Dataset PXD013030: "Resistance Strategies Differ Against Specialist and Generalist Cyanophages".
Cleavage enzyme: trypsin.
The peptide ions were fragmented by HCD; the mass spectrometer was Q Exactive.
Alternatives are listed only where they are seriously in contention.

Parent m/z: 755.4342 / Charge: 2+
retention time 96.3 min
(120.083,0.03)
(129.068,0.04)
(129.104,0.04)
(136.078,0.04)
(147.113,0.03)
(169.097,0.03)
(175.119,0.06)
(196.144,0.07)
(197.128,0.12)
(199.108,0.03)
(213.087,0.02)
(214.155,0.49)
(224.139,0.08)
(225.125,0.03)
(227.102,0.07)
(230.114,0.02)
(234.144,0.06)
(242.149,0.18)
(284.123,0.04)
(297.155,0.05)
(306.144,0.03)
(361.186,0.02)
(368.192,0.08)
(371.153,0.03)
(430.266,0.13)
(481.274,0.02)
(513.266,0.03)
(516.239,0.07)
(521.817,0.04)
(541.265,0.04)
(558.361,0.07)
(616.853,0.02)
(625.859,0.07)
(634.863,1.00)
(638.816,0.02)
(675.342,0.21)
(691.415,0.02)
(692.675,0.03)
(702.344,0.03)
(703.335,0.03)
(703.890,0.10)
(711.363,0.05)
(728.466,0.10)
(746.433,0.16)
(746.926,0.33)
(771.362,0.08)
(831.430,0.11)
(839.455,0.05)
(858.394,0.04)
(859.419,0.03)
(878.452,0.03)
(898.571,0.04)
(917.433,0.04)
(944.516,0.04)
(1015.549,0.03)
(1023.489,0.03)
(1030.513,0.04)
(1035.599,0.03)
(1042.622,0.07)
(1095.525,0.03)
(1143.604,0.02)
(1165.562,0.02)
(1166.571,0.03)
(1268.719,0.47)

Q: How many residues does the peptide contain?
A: Its length is 15 residues.

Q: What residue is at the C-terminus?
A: Residue: lysine (K).

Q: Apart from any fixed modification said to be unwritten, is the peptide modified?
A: No, there is none to report.

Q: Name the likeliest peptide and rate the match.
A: QIPEGSGIGIKPVSK, very strong

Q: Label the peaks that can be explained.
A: y13²⁺ at 634.863, a2 at 214.155, y13 at 1268.719, precursor-NH3²⁺ at 746.926, b2 at 242.149, precursor-H2O²⁺ at 746.433, y4 at 430.266, PV internal at 197.128, y7 at 728.466, b2-H2O at 224.139, y11 at 1042.622, y5 at 558.361, y13-H2O²⁺ at 625.859, PE internal at 227.102, y2 at 234.144, y9 at 898.571, y11²⁺ at 521.817, PEGSGI internal at 541.265, PEG internal at 284.123, b2-NH3 at 225.125, y1 at 147.113, PE-CO internal at 199.108, PEGS internal at 371.153

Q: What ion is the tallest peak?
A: The signal at m/z 634.863 is annotated y13²⁺: the last 13 residues (PEGSGIGIKPVSK), charge 2+.

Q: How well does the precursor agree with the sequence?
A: The error is -1.6 ppm, given a calculated m/z of 755.4354.